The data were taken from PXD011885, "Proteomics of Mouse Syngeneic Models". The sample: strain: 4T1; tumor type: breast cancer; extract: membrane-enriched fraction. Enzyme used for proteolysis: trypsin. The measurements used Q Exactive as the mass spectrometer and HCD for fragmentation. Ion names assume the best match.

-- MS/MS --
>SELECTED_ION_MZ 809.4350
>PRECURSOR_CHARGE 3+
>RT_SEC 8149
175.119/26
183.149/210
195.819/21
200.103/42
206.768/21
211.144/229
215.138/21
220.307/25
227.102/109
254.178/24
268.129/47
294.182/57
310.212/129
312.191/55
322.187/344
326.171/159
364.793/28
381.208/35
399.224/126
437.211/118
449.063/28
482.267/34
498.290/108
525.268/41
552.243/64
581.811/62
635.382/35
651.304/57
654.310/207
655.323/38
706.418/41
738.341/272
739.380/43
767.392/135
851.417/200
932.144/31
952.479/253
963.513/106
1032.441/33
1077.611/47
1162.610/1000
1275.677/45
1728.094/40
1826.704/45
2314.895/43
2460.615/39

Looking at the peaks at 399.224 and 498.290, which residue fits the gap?
The gap equals 99.066 and corresponds to valine (V), which has a residue mass of 99.068.

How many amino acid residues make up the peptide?
Residue count: 22.

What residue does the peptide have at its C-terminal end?
R = arginine.

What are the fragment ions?
- 175.119: y1+
- 322.187: y2+
- 437.211: y3+
- 552.243: y4+
- 651.304: y5+
- 738.341: y6+
- 851.417: y7+
- 952.479: y8+
- 1162.610: y10+
- 581.811: y10++
- 1275.677: y11+
- 399.224: b4+
- 498.290: b5+
- 268.129: b3-H2O+
- 381.208: b4-H2O+
- 183.149: PL-CO internal
- 200.103: AQ internal
- 211.144: PL internal
- 215.138: LT internal
- 227.102: PE internal
- 294.182: TPL-H2O internal
- 310.212: PLV internal
- 312.191: TPL internal
- 326.171: VPE internal
- 525.268: PEVAQ internal
- 654.310: PEVAQE internal

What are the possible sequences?
STPLVPEVAQEIPLTLSVDDFR
Estimated confidence: firm, 99%

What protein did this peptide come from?
Occludin (Ocln, Q61146), residues 342 to 363.

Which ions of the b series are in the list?
b4 and b5.